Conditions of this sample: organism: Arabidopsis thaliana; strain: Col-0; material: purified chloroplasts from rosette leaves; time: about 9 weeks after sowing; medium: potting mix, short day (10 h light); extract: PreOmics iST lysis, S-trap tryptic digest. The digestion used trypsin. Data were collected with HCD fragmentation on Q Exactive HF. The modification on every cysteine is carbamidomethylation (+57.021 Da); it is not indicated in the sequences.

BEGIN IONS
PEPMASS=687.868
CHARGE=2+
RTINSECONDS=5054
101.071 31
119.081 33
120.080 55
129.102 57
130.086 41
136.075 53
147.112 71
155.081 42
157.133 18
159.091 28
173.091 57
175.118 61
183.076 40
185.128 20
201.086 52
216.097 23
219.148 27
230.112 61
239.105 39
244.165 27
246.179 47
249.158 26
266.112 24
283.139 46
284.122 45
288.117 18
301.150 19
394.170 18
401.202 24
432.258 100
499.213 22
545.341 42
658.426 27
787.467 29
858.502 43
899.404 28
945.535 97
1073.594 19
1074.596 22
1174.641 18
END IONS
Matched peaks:
y1	147.112
y2	246.179
y3	432.258
y4	545.341
y5	658.426
y6	787.467
y7	858.502
y8	945.535
y9	1073.594
y10	1174.641
b2	201.086
y1-H2O	129.102
y1-NH3	130.086
b2-H2O	183.076
b3-H2O	284.122
b5-H2O	499.213
a2	173.091
internal QS	216.097
internal TQ	230.112
internal ATQ-H2O	283.139
internal SAE	288.117
internal ATQ	301.150
internal SAEI	401.202
Q immonium	101.071
W immonium	159.091
y9 isotope	1074.596
Putative peptide: EATQSAEIIWVK
Conf.: secure
Formula: C62H99N15O20 | Cleavages seen: 10 of 11 | Order not fixed by the main ion series: E1-A2